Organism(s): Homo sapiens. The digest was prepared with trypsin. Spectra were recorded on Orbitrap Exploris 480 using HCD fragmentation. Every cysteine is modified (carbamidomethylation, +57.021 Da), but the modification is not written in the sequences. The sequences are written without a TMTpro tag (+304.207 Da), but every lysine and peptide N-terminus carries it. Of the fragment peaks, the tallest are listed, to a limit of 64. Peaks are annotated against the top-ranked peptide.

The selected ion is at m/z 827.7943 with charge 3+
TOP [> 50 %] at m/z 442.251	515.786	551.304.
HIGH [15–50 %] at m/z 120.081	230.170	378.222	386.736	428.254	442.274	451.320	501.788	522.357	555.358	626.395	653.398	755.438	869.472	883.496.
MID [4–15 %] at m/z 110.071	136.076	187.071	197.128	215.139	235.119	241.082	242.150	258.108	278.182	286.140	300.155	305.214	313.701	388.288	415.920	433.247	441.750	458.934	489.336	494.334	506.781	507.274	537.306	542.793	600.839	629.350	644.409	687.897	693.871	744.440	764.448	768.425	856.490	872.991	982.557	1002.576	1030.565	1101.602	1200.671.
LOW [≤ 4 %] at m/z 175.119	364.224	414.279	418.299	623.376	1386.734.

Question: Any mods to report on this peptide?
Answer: No modification to report.

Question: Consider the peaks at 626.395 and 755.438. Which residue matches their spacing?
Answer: Observed difference: 129.043. Matching residue: glutamate (E). Residue mass: 129.043.

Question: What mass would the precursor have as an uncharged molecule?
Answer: 2480.361 Da, which is the difference m/z − 1.00728 multiplied by 3.

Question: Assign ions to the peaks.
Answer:
110.071 → imm(H)
120.081 → imm(F)
187.071 → GE internal
197.128 → IT-H2O internal
215.139 → IT internal
258.108 → EQ internal
278.182 → b2++
286.140 → VGE internal
300.155 → GEI internal
305.214 → cleaved tag
313.701 → b3++
378.222 → b4++
414.279 → a1
433.247 → b5-H2O++
442.251 → b5++
442.274 → b1
451.320 → y1
506.781 → b6-H2O++
507.274 → b6-NH3++
515.786 → b6++
522.357 → y2
542.793 → b7-NH3++
551.304 → b7++
555.358 → b2
600.839 → b8++
626.395 → b3
629.350 → b9++
653.398 → y3
693.871 → b10++
755.438 → b4
768.425 → y4
869.472 → y5
883.496 → b5
982.557 → y6
1002.576 → a6
1030.565 → b6
1101.602 → b7
1200.671 → b8
1386.734 → b10

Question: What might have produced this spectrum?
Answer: HLAEQFAVGEIITDMAK
Assignment confidence: very strong, 99%

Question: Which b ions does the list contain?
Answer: b1, b2, b3, b4, b5, b6, b7, b8, b9 and b10.

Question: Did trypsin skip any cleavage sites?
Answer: No, none.

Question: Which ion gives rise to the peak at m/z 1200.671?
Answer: The peak at m/z 1200.671 is the ion b8, which here means the first 8 residues (HLAEQFAV), charge 1+.